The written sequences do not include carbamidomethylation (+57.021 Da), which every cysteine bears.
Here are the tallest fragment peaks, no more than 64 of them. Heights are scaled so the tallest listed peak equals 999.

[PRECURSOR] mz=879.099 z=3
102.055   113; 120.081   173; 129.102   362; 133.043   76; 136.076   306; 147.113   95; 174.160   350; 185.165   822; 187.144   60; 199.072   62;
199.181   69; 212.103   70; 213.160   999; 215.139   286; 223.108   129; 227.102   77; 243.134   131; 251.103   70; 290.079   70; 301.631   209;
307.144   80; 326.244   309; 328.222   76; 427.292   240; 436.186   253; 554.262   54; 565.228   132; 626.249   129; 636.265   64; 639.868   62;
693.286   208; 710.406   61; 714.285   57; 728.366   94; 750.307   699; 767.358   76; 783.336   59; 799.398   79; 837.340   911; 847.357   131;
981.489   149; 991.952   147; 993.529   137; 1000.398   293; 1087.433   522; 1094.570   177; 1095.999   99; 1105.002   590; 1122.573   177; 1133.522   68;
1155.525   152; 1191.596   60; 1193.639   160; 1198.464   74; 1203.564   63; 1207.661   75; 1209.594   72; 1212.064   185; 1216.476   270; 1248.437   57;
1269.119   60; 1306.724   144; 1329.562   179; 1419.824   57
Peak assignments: 147.113 [y1 +K], 436.186 [y3 +CE], 565.228 [y4 +E], 636.265 [y5 +A], 693.286 [y6 +G], 750.307 [y7 +G], 837.340 [y8 +S], 1000.398 [y9 +Y], 1087.433 [y10 +S], 1216.476 [y11 +E], 1329.562 [y12 +I], 991.952 [y18^2], 1105.002 [y20^2 +PE], 1155.525 [y21^2 +T], 1212.064 [y22^2 +I], 213.160 [b2 +VI], 326.244 [b3 +I], 427.292 [b4 +T], 710.406 [b7 +PEG], 1193.639 [b11], 1306.724 [b12 +I], 129.102 [y1-H2O], 1198.464 [y11-H2O], 1095.999 [y20-H2O^2], 1203.564 [y22-NH3^2], 185.165 [a2], 187.144 [int. IT-CO], 215.139 [int. IT], 223.108 [int. SY-CO], 227.102 [int. PE], 243.134 [int. EI], 251.103 [int. SY], 290.079 [int. EC], 328.222 [int. IIT], 102.055 [immonium E], 133.043 [immonium C(cam)], 136.076 [immonium Y]
Hits:
1. VIITPEGPKEEIIESYSGGAECEK 0.99
Modifications: only the fixed ones | Formula: C114H183N27O42S | Theoretical neutral mass: 2634.2735 Da | Explained intensity: 77% | Precursor neutral mass: 2634.275 Da | Order not shown by the fragments: V1-I2, P5-E6, P8-E11, C22-E23

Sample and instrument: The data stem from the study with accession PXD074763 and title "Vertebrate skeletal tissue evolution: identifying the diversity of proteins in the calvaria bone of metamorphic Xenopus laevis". The analysed material came from Xenopus laevis. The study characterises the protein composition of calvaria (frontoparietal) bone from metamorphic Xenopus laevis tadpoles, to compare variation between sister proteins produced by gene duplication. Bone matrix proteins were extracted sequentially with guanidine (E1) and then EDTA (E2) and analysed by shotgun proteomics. Sample details: material: calvaria bone (frontoparietal); time: stage NF60 (metamorphic tadpole). Proteins were subjected to digestion with trypsin. Setup: Q Exactive HF-X, HCD.